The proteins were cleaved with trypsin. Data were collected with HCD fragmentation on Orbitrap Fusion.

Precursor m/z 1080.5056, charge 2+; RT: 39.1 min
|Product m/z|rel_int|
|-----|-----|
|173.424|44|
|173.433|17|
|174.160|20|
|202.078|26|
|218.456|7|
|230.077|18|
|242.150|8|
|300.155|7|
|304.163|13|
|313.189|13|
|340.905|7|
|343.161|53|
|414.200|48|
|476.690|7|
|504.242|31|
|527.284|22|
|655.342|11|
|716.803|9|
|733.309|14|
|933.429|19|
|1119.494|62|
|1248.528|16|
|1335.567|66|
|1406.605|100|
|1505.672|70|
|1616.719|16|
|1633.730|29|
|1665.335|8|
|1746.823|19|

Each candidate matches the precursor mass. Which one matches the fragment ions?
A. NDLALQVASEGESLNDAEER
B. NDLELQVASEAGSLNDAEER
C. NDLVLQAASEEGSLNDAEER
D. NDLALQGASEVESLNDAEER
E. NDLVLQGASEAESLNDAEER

Pick A, NDLALQVASEGESLNDAEER.

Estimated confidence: very strong, 99%
Ion assignments:
304.163,y2
504.242,y4
733.309,y6
933.429,y8
1119.494,y10
1248.528,y11
1335.567,y12
1406.605,y13
1505.672,y14
1633.730,y15
1746.823,y16
230.077,b2
343.161,b3
414.200,b4
527.284,b5
655.342,b6
1616.719,y15-NH3
242.150,LQ internal
300.155,DLA internal
313.189,ALQ internal